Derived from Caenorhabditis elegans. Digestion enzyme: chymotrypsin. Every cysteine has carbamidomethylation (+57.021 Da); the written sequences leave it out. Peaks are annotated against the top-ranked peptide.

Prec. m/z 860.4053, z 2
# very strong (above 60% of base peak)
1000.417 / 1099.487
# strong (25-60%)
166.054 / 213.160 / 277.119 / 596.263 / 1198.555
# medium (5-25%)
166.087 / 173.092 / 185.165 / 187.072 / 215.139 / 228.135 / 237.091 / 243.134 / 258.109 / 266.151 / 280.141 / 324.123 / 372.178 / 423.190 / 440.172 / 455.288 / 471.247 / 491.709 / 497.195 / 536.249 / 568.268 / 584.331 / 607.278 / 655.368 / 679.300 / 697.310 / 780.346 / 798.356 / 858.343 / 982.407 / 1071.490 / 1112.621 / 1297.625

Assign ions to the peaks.
166.087 [y(1)]; 187.072 [internal GE]; 228.135 [internal VAG]; 258.109 [internal AGE]; 277.119 [y(2)-H2O]; 280.141 [b(3)]; 423.190 [y(4)]; 440.172 [b(4)]; 491.709 [b(10)-H2O++]; 497.195 [b(5)]; 568.268 [a(6)]; 596.263 [b(6)]; 679.300 [b(7)-H2O]; 697.310 [b(7)]; 780.346 [b(8)-H2O]; 798.356 [b(8)]; 982.407 [b(10)-H2O]; 1000.417 [b(10)]; 1071.490 [a(11)]; 1099.487 [b(11)]; 1198.555 [b(12)]; 1297.625 [b(13)]

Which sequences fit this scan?
AAHCGVTTSDVVVAGEF
Estimated confidence: secure
Other candidates: nothing close

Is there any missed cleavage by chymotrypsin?
Zero missed sites.